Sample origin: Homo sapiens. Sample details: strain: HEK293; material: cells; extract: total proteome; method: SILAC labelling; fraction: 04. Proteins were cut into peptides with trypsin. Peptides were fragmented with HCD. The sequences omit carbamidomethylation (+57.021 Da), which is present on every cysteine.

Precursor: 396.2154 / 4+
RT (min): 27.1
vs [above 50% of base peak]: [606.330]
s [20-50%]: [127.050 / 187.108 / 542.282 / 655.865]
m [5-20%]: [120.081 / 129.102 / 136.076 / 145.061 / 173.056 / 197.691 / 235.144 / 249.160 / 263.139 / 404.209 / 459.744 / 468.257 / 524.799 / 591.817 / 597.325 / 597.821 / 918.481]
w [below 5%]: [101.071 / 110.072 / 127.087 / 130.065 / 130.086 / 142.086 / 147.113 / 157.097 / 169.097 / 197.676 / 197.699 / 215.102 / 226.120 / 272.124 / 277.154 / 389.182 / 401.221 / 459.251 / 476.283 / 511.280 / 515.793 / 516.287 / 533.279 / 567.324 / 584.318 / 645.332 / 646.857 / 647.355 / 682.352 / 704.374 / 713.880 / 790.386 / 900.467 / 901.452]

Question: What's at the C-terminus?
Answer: Lysine, written K.

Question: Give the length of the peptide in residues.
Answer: The peptide has 13 residues.

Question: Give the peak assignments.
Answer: 147.113 y1 +K; 567.324 y4 +RYT; 682.352 y5 +D; 468.257 y7++ +PR; 524.799 y8++ +I; 606.330 y9++ +Y; 655.865 y10++ +V; 157.097 b2 +VG; 272.124 b3 +D; 130.086 y1-NH3; 918.481 y7-NH3; 459.251 y7-H2O++; 459.744 y7-NH3++; 515.793 y8-H2O++; 516.287 y8-NH3++; 597.325 y9-H2O++; 597.821 y9-NH3++; 646.857 y10-H2O++; 647.355 y10-NH3++; 704.374 y11-H2O++; 129.102 a2; 145.061 internal-GD-CO; 173.056 internal-GD; 187.108 internal-DV-CO; 215.102 internal-DV; 235.144 internal-VY-CO; 249.160 internal-YI-CO; 263.139 internal-VY; 277.154 internal-YI; 136.076 immonium Y

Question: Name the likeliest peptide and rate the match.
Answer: VGDVYIPRDRYTK 0.99

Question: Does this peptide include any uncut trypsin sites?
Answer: n = 2; after R8 and R10.

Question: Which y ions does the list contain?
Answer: y1, y4, y5, y7, y8, y9 and y10.

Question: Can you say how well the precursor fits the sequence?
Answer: The deviation from the calculated m/z of 396.2150 is +0.9 ppm.